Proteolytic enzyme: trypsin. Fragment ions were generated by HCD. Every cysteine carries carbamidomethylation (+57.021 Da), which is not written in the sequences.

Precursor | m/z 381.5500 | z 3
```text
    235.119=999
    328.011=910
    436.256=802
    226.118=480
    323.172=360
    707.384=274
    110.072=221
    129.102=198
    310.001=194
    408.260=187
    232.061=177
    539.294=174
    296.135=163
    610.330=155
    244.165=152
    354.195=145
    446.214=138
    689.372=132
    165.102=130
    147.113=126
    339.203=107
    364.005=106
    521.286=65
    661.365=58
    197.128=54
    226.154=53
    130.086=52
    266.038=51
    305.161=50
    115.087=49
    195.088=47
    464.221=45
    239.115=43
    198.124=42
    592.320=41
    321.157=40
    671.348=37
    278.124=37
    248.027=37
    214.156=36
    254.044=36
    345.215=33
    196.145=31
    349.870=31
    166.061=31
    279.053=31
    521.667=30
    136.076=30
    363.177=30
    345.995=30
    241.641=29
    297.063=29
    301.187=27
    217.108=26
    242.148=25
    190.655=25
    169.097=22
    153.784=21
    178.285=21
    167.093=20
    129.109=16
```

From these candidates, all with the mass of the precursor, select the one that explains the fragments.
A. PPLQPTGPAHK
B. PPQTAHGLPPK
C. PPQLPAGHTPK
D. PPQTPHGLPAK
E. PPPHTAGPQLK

C, namely PPQLPAGHTPK. Matching b and y ions: 5 for A, 3 for B, 11 for C, 2 for D and 1 for E.

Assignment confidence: secure, 99%
Annotation: 110.072: H immonium, 129.102: y1-H2O, 130.086: y1-NH3, 147.113: y1, 226.118: int(PAG), 226.154: y2-H2O, 241.641: y4++, 244.165: y2, 278.124: int(GHT-H2O), 296.135: int(GHT), 305.161: b3-H2O, 323.172: b3, 339.203: int(PQL), 345.215: y3, 354.195: y7++, 363.177: int(PAGH), 408.260: a4, 436.256: b4, 521.286: y5-H2O, 539.294: y5, 592.320: y6-H2O, 610.330: y6, 661.365: b7, 689.372: y7-H2O, 707.384: y7